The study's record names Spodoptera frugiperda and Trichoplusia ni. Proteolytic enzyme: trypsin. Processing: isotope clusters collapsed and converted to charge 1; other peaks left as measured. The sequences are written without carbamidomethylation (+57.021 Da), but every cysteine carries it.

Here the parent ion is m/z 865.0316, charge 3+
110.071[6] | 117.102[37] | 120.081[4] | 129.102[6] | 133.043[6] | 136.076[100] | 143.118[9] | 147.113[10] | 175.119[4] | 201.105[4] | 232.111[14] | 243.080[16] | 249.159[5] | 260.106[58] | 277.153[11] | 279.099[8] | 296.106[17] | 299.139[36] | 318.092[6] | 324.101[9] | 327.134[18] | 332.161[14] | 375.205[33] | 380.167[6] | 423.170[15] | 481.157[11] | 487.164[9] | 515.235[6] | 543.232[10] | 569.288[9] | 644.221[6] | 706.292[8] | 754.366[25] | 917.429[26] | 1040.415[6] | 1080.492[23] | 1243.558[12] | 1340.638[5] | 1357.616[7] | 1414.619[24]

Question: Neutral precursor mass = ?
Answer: The expression (m/z − 1.00728) × 3 evaluates to 2592.073 Da.

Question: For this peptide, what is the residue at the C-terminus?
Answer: That is lysine (K).

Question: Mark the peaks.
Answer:
147.11: y1
375.21: y3
569.29: y5
754.37: y7
917.43: y8
1080.49: y9
1243.56: y10
1414.62: y12
260.11: b2
423.17: b3
129.10: y1-H2O
232.11: a2
279.10: internal YD
296.11: internal CY-CO
299.14: internal YY-CO
318.09: internal DSD
324.10: internal CY
327.13: internal YY
380.17: internal GQGH
481.16: internal YDSD
487.16: internal CYY
110.07: imm(H)
133.04: imm(C(cam))
136.08: imm(Y)

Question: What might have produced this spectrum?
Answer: VCYYYDSDIGNYYYGQGHPMK [high]

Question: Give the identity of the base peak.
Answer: m/z 136.076 is identified as imm(Y), representing the immonium ion of tyrosine.

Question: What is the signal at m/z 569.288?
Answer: The ion observed at m/z 569.288 is y5. It represents the last 5 residues (GHPMK), charge 1+.

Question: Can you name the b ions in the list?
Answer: b2 and b3.

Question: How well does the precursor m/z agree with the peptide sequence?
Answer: Taking 865.0315 as the calculated m/z, the error equals +0.1 ppm.